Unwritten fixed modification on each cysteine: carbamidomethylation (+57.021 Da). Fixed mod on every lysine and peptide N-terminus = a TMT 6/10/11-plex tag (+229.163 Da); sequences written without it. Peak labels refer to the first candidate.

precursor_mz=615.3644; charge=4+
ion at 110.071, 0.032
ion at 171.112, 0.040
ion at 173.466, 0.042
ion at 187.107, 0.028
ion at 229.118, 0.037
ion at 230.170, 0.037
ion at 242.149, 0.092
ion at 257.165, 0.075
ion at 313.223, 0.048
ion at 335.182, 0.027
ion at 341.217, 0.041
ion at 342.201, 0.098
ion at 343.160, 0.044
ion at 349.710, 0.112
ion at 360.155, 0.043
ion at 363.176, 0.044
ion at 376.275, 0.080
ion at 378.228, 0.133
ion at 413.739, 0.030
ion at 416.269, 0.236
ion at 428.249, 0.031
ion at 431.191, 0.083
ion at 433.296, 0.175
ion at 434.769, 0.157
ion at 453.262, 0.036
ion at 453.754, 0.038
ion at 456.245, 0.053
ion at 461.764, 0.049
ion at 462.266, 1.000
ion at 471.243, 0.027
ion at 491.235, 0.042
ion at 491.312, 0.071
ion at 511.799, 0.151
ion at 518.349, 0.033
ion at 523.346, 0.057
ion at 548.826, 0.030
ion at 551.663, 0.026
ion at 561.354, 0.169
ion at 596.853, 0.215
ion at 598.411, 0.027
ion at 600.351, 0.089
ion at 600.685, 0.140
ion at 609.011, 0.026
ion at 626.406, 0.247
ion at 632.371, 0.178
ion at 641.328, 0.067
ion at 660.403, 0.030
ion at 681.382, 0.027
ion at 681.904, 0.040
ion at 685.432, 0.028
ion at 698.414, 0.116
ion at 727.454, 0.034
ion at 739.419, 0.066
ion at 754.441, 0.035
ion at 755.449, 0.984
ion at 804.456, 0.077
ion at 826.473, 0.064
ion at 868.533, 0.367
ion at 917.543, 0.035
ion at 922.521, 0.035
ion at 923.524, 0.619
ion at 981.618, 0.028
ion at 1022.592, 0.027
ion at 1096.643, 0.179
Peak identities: 462.266 -> y7²⁺ | 755.449 -> b5 | 923.524 -> y7 | 868.533 -> b6 | 626.406 -> b4 | 416.269 -> b2 | 596.853 -> y10²⁺ | 1096.643 -> b8 | 632.371 -> y11²⁺ | 433.296 -> y2 | 561.354 -> y3 | 511.799 -> y8²⁺ | 698.414 -> y4 | 349.710 -> y4²⁺ | 342.201 -> internal LLD | 242.149 -> internal AGL | 376.275 -> y1 | 739.419 -> y13²⁺ | 826.473 -> y6 | 363.176 -> internal PGAH | 343.160 -> internal DVAG | 491.235 -> internal PGAHQ | 341.217 -> internal VAGL | 171.112 -> internal VA | 681.904 -> y12²⁺ | 453.754 -> y7-NH3²⁺ | 229.118 -> internal LD | 230.170 -> cleaved tag | 727.454 -> a5 | 110.071 -> imm. H | 413.739 -> y6²⁺ | 981.618 -> b7 | 681.382 -> y4-NH3 | 598.411 -> a4 | 1022.592 -> y8 | 471.243 -> internal ELLD
First choice: SVPIELLDVAGLVPGAHQGK
Estimated confidence: near certain
Calculated monoisotopic mass: 2457.4361 Da
From protein: Putative GTP-binding protein (CTHT_0052700, G0SDR3)
Position in protein: 76-95
Organism: Chaetomium thermophilum

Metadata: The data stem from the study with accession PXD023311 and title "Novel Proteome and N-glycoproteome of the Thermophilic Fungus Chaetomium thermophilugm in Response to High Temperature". The sample derives from Thermochaetoides thermophila. Sample conditions: strain: CGMCC 3.17990; material: mycelium; medium: CCM medium; time: 3 days growth; temperature: 30, 50 and 55 °C mixed in one TMT set; fraction: 15. Enzymatic digestion was performed using trypsin. Spectra were recorded on Q Exactive Plus using HCD fragmentation.